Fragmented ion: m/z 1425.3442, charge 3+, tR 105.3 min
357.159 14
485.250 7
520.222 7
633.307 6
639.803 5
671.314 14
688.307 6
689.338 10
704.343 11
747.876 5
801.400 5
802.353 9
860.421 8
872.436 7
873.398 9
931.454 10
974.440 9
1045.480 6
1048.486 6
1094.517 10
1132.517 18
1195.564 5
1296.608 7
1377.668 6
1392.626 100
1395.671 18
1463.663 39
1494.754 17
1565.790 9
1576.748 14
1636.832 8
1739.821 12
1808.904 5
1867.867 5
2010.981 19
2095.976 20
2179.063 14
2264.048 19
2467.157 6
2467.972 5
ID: KLEETGAMAYTTVVAATASDPAPMQYLAPYSATAMGEYFR - 99%
Calculated mass: 4273.0058 Da
Precursor error: +1.2 ppm
Backbone bonds with an ion: 24 of 39
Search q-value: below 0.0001
Protein match: ATP synthase subunit alpha (atpA, A1B8N8)
Position in protein: 220-259
Organism: Paracoccus denitrificans
Observed mass: 4273.011 Da
What each peak is:
ion	m/z
y3+	485.25
y5+	671.31
y6+	802.35
y7+	873.40
y8+	974.44
y9+	1045.48
y10+	1132.52
y12+	1392.63
y13+	1463.66
y14+	1576.75
y15+	1739.82
y16+	1867.87
y18+	2095.98
y18++	1048.49
y20+	2264.05
b8+	860.42
b9+	931.45
b10+	1094.52
b11+	1195.56
b12+	1296.61
b13+	1395.67
b14+	1494.75
b14++	747.88
b15+	1565.79
b16+	1636.83
b18+	1808.90
b20+	2010.98
b22+	2179.06
y12-NH3++	688.31
b12-H2O++	639.80
b13-H2O+	1377.67
b13-H2O++	689.34
PMQ internal	357.16
PMQY internal	520.22
PMQYL internal	633.31
PMQYLA internal	704.34

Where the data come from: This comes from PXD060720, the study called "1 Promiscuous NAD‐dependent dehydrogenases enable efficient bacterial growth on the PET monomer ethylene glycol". The sample was taken from Paracoccus denitrificans SD1. Recorded for this sample: material: cells. Digestion: trypsin. Instrument and fragmentation method: Orbitrap Exploris 480, HCD.